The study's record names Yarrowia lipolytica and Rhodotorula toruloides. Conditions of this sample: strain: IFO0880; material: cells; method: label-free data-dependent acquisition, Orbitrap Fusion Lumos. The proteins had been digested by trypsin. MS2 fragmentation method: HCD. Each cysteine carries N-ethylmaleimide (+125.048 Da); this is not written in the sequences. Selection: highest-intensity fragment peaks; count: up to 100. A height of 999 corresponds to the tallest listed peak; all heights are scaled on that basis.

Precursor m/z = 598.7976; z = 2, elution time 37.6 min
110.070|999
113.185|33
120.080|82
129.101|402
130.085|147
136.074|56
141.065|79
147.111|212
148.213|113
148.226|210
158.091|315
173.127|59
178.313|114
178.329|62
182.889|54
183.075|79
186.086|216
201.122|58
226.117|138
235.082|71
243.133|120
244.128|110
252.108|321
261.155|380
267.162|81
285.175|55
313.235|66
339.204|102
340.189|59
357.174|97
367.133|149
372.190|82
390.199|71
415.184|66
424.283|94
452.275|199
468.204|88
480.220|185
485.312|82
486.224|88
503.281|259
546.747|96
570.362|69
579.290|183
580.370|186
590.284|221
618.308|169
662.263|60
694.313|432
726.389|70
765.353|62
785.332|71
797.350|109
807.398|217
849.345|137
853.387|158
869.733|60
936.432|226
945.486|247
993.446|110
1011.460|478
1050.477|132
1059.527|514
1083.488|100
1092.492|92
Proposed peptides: {"HNDLVDLENK": "99%"}
Modified residues: none
Formula: C50H81N15O19
Precursor mass error: -2.2 ppm
Explained intensity: 57%
Observed mass: 1195.581 Da
Order not shown by the fragments: none
Peak assignments: [(110.07, "H immonium"), (129.10, "y1-H2O"), (130.09, "y1-NH3"), (147.11, "y1"), (235.08, "b2-NH3"), (243.13, "internal LE"), (244.13, "y2-NH3"), (252.11, "b2"), (261.16, "y2"), (357.17, "internal LEN"), (367.13, "b3"), (372.19, "y3-H2O"), (390.20, "y3"), (480.22, "b4"), (503.28, "y4"), (579.29, "b5"), (590.28, "precursor-NH3²⁺"), (618.31, "y5"), (694.31, "b6"), (807.40, "b7"), (936.43, "b8"), (945.49, "y8"), (1050.48, "b9"), (1059.53, "y9")]